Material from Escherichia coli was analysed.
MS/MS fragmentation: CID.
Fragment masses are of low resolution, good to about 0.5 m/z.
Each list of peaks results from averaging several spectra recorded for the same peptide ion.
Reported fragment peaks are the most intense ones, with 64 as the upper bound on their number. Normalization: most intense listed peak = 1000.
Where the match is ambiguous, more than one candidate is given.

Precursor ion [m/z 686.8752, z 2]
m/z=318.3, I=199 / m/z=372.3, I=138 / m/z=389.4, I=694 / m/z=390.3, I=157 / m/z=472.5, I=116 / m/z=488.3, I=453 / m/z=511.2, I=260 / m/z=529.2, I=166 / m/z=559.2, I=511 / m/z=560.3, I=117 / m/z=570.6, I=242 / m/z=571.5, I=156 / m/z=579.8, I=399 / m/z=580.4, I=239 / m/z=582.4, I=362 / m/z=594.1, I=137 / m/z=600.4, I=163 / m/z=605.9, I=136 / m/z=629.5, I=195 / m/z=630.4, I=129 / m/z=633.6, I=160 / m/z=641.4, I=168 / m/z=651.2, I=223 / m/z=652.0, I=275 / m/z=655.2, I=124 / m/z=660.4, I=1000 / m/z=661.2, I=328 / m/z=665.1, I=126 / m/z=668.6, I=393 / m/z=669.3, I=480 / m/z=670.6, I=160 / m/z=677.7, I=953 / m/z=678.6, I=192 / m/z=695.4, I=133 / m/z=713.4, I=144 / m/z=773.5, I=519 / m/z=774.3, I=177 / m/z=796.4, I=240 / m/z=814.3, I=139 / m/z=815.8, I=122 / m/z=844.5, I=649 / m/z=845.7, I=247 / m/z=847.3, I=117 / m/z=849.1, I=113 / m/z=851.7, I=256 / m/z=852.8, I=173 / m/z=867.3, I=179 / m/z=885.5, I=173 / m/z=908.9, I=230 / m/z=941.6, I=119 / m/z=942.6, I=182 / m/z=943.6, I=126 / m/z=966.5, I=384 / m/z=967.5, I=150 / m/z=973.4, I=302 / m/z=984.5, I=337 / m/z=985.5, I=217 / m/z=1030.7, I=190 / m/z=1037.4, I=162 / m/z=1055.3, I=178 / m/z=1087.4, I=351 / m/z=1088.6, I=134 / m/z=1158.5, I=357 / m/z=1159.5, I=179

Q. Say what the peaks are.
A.
- y3, 318.3
- a5 or y4-NH3, 372.3
- y4, 389.4
- y4 iso1, 390.3
- y5, 488.3
- b6-H2O, 511.2
- b6, 529.2
- y6, 559.2
- y6 iso1, 560.3
- y13^2, 579.8
- b7, 600.4
- y7, 660.4
- precursor-H2O^2, 677.7
- b8-H2O, 695.4
- b8, 713.4
- y8, 773.5
- b9-H2O, 796.4
- b9, 814.3
- y9, 844.5
- b10, 885.5
- b11-H2O, 966.5
- b11-H2O iso1, 967.5
- y10, 973.4
- b11, 984.5
- b11 iso1, 985.5
- y11, 1030.7
- y12, 1087.4
- y12 iso1, 1088.6
- y13, 1158.5
- y13 iso1, 1159.5

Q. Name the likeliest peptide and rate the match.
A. LTAGGEALTAVANGK (99%)

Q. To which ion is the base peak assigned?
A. You are looking at y7 at m/z 660.4, which corresponds to the last 7 residues (TAVANGK), charge 1+.